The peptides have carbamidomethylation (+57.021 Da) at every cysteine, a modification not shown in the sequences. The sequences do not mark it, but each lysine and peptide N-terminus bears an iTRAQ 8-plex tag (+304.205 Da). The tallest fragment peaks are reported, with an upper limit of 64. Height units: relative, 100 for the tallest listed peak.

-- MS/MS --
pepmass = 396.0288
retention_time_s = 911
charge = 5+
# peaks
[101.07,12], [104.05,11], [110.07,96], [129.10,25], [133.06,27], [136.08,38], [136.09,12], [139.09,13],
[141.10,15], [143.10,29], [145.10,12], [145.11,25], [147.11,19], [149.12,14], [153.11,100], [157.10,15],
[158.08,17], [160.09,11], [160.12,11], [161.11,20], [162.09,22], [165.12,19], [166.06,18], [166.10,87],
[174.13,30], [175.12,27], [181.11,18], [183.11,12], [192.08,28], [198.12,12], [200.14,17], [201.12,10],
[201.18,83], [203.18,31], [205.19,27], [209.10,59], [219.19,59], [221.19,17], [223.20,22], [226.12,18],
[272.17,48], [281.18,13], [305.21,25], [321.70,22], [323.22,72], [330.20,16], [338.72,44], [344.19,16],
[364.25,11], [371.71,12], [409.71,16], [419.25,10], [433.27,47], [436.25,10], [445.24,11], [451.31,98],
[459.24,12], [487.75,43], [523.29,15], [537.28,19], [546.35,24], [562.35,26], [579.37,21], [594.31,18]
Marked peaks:
451.31 → y1 +K
579.37 → y2 +Q
338.72 → y3(2+) +P
344.19 → b4(2+)
409.71 → b5(2+) +M
459.24 → b6(2+) +V
487.75 → b7(2+) +G
537.28 → b8(2+) +V
594.31 → b9(2+) +N
562.35 → y2-NH3
330.20 → y3-NH3(2+)
101.07 → Q immonium
104.05 → M immonium
110.07 → H immonium
305.21 → tag ion
Suggested sequence: AHSSMVGVNLPQK
ID confidence: 99%
Modifications: only the fixed ones
Elemental formula: C72[13C]14H146N24[15N]2O24S
Calculated monoisotopic mass: 1975.1134 Da
Precursor error: -2.9 ppm
Matched intensity: 26%
Bonds covered: 9 of 12
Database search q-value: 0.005
Measured neutral mass: 1975.108 Da
Order taken from the database: A1-S4

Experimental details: For digestion, trypsin was used. Tandem mass spectra were obtained on Q Exactive.